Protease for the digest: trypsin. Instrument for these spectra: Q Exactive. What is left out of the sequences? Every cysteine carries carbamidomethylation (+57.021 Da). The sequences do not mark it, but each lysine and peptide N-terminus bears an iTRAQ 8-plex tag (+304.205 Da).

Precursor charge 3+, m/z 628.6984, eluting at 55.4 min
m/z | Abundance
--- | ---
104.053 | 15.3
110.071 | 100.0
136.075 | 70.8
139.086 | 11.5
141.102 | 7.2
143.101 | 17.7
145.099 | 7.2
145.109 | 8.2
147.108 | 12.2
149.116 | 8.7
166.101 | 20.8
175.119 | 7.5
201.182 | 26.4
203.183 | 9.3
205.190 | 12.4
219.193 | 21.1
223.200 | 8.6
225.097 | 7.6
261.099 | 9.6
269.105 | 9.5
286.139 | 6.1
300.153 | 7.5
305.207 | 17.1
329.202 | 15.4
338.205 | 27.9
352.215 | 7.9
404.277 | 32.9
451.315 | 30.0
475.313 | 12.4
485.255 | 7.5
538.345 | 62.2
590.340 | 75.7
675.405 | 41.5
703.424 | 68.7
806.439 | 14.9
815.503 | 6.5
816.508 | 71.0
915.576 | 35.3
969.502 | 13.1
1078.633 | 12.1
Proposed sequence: VADLLVYMHSK (confident)
PTMs: only the fixed ones
Elemental formula: C72[13C]14H142N20[15N]2O22S
Theoretical neutral mass: 1883.0800 Da
Explained intensity: 78%
Cleavages seen: 10 of 10
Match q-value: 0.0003
Source protein: glyceraldehyde-3-phosphate dehydrogenase (phosphorylating) (Q8AY85)
Protein positions: 193-203
Species: Ctenopharyngodon idella
Neutral mass: 1883.073 Da
Annotated peaks:
ion	m/z
imm M	104.053
imm H	110.071
imm Y	136.075
internal HS	225.097
internal MH	269.105
internal ADL	300.153
cleaved tag	305.207
y3-H2O++	329.202
y3++	338.205
b1+	404.277
y1+	451.315
b2+	475.313
y5++	485.255
y2+	538.345
b3+	590.340
y3+	675.405
b4+	703.424
y4+	806.439
b5+	816.508
b6+	915.576
y5+	969.502
b7+	1078.633